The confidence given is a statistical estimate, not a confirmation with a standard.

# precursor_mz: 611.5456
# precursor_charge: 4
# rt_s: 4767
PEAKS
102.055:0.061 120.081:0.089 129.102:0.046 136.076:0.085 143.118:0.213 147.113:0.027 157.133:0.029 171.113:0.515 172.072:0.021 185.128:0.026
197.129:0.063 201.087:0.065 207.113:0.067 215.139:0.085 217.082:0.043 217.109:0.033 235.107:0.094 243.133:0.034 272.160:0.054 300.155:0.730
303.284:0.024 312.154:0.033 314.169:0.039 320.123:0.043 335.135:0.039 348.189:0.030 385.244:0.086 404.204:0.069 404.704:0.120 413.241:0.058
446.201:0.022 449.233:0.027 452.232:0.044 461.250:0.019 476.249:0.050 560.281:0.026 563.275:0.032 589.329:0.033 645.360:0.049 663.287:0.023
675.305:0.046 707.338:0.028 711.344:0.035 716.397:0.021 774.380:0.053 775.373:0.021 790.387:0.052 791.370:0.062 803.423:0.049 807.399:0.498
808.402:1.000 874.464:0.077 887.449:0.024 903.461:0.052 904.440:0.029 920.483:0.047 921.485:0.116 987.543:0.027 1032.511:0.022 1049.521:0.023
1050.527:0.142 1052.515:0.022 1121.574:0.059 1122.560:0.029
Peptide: ESLALQGTHEKDTEGEELDVSR (60%)
Marked peaks:
y4 476.25
y5 589.33
y8 904.44
b2 217.08
b3-H2O 312.15
a1 102.06
Probably co-isolated: VAEIPFNSTNK (2+), giving y1 147.11, b2 171.11, b3 300.16, b4 413.24, y4 449.23, y5 563.28, y7 807.40, y8 920.48, y9 1049.52

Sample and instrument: The material is from Homo sapiens. Sample details: material: brain tissue; clinical group: idiopathic Parkinson's disease. The peptides result from digestion with trypsin. Spectra from Q Exactive HF, fragmentation method HCD.